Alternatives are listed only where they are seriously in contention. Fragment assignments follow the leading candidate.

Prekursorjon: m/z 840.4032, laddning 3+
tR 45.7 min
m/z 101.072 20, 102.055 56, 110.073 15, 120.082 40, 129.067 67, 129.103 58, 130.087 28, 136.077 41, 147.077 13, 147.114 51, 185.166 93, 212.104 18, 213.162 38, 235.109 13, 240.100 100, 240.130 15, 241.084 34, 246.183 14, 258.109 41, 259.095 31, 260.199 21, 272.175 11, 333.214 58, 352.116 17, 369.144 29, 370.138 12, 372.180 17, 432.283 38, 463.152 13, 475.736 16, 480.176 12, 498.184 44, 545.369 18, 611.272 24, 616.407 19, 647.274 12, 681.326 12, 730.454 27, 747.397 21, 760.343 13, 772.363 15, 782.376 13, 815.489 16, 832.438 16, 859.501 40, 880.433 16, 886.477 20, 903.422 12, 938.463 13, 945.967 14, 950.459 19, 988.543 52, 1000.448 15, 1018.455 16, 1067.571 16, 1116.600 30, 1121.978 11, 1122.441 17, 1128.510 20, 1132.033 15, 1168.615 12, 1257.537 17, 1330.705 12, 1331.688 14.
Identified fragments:
- 147.114: y1 +K
- 246.183: y2 +V
- 333.214: y3 +S
- 432.283: y4 +V
- 545.369: y5 +I
- 616.407: y6 +A
- 730.454: y7 +N
- 859.501: y8 +E
- 988.543: y9 +E
- 1116.600: y10 +Q
- 880.433: y15^2
- 945.967: y16^2 +M
- 258.109: b2 +EQ
- 129.103: y1-18
- 130.087: y1-17
- 240.100: b2-18
- 241.084: b2-17
- 369.144: b3-18
- 498.184: b4-18
- 611.272: b5-18
- 1000.448: b8-17
- 1128.510: b9-18
- 1257.537: b10-18
- 102.055: a1
- 185.166: internal-IV-28
- 213.162: internal-IV
- 259.095: internal-EE
- 372.180: internal-EEI
- 101.072: Q immonium
Putative peptide: EQEEIMKEEEQQEENAIVSVK (near certain)
Molecular formula: C104H171N27O43S
Precursor mass error: +5.3 ppm
Matched intensity: 63%
From protein: LETM1 domain-containing protein YLH47, mitochondrial (YLH47, Q06493)
Position in protein: 398-418
Neutral mass: 2518.188 Da
Order taken from the database: E1-Q2, E3-I5, K7-Q11

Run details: The sample was sourced from Saccharomyces cerevisiae. Experimental condition: material: mitochondria; genotype: fmp40 deletion; method: Orbitrap Exploris 480, DDA positive mode. The digesting enzyme was trypsin. Fragmentation technique: HCD.